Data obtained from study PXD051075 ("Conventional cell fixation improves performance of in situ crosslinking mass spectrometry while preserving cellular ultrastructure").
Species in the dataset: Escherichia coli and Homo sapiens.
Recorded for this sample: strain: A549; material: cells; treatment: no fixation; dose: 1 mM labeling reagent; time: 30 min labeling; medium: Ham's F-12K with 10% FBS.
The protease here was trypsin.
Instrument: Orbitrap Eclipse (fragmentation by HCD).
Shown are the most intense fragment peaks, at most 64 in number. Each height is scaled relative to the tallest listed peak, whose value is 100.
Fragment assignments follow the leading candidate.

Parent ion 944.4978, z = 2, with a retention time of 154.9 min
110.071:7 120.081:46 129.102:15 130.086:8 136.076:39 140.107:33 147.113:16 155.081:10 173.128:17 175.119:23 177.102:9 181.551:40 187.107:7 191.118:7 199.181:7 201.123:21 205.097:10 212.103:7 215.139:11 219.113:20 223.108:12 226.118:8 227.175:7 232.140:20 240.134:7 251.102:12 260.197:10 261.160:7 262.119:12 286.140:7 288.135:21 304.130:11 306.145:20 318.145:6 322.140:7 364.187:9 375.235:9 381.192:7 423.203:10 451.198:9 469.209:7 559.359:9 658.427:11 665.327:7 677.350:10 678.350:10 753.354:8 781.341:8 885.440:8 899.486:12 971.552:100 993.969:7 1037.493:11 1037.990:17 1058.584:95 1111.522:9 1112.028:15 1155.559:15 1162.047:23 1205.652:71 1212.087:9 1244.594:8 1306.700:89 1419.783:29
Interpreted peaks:
y1 +R 175.119
y3 +SL 375.235
y4 +K(prop) 559.359
y5 +V 658.427
y8 +PSE 971.552
y9 +S 1058.584
y10 +F 1205.652
y11 +T 1306.700
y12 +L 1419.783
b2 +FA 219.113
b3 +S 306.145
b4 +Y 469.209
b3-H2O 288.135
b4-H2O 451.198
b6-H2O 665.327
a2 191.118
int SL-CO 173.128
int SL 201.123
int LT 215.139
int SY-CO 223.108
int SY 251.102
int ASY-H2O 304.130
int ASY 322.140
int SYL 364.187
imm(F) 120.081
imm(Y) 136.076
Putative IDs:
- FASYLTFSPSEVK(prop)SLR (0.90)
Error: +1.7 ppm
Matched intensity: 62%
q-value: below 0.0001